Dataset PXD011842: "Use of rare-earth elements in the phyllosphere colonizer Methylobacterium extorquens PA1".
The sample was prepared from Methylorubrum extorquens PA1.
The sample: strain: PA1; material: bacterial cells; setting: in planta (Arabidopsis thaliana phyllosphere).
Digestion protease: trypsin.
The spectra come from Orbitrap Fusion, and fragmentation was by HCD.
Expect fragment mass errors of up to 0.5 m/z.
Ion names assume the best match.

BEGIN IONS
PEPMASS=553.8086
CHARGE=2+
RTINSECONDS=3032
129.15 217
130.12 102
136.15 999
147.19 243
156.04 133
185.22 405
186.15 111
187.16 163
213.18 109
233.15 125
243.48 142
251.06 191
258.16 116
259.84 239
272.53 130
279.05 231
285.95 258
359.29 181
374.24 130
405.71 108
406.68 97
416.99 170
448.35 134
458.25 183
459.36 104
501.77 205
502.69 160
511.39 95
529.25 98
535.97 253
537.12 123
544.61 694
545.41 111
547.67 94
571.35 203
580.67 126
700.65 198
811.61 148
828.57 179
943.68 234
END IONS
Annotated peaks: 147.19 = y1, 359.29 = y3, 458.25 = y4, 571.35 = y5, 700.65 = y6, 828.57 = y7, 943.68 = y8, 279.05 = b2, 129.15 = y1-18, 251.06 = a2, 544.61 = precursor-18(2+)
Proposed peptide: YDQEIVVIK [99%]
Mods: none
Mass error: +0.7 ppm
Explained intensity: 35%
Cleavages seen: 7 of 8
Protein match: Acetylglutamate kinase (argB, A0A1P8QUI4)
Residues: 25-33
Species: Methylorubrum extorquens
Observed mass: 1105.603 Da
Order not fixed by the main ion series: V7-I8